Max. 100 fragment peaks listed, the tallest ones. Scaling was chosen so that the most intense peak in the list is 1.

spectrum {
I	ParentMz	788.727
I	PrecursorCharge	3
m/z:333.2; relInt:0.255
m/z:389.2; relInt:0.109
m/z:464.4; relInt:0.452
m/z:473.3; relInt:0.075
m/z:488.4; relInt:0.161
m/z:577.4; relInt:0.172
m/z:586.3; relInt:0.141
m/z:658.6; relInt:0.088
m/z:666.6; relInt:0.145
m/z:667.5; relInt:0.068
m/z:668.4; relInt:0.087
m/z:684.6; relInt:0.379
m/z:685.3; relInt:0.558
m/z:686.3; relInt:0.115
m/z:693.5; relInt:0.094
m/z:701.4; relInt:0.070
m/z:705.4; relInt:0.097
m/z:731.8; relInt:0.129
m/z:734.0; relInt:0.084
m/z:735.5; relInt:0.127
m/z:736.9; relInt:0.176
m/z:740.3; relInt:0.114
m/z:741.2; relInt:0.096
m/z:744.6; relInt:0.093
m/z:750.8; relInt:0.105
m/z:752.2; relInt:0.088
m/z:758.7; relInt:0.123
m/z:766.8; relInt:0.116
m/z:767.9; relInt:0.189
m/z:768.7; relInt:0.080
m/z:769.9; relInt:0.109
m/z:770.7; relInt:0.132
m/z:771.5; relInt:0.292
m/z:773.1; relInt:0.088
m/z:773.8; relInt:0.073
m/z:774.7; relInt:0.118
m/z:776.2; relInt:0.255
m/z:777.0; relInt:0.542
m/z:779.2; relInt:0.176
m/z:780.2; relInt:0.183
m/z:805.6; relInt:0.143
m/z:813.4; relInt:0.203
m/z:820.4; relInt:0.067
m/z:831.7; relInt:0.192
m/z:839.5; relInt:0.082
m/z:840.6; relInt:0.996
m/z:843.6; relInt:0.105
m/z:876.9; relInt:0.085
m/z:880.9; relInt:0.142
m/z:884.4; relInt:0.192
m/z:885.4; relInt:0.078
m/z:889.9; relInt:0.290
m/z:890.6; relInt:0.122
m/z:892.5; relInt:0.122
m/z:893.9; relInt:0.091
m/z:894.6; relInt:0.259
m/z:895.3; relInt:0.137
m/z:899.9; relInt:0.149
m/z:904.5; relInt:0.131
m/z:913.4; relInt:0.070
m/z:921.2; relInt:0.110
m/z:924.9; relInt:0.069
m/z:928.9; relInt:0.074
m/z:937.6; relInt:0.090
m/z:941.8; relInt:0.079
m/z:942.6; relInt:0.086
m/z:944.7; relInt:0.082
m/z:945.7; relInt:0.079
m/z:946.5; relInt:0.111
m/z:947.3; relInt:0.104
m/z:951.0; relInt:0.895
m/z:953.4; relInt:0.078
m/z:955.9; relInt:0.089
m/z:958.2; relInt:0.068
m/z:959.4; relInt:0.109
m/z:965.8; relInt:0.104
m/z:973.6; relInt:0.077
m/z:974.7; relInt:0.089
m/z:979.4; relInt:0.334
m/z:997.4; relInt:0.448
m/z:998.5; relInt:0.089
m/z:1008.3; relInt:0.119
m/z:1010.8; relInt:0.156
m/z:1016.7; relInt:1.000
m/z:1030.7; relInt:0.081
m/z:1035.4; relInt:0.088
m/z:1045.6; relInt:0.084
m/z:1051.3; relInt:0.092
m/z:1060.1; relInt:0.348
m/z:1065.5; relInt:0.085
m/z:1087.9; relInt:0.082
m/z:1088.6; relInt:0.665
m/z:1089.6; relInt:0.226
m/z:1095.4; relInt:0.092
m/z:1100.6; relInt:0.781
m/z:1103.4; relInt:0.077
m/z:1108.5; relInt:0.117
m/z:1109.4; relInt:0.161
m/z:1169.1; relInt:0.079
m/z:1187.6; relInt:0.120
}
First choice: ASDAQLVQALGDSESSDLLMSVK (0.99)
Chemical formula: C98H166N26O39S
Theoretical neutral mass: 2363.1526 Da
Intensity explained: 47%
Backbone bonds with an ion: 16 of 22
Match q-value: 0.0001
Residues whose order the peaks leave open: A1-S2, D3-Q5, G11-S13, D17-L18
Peak assignments: 333.2 y3 | 464.4 y4 | 577.4 y5 | 805.6 y7 | 892.5 y8 | 979.4 y9 | 1108.5 y10 | 684.6 y13++ | 840.6 y16++ | 889.9 y17++ | 946.5 y18++ | 1103.4 y21++ | 473.3 b5 | 586.3 b6 | 685.3 b7 | 813.4 b8 | 884.4 b9 | 693.5 b14++ | 736.9 b15++ | 894.6 b18++ | 951.0 b19++ | 1016.7 b20++ | 1060.1 b21++ | 1109.4 b22++ | 1100.6 b22-H2O++ | 686.3 b7 M+1

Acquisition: Species in the dataset: Bathymodiolus thermophilus and Bathymodiolus azoricus. Recorded for this sample: material: gill tissue. The digestion used trypsin. Fragment m/z values are accurate only to about 0.5.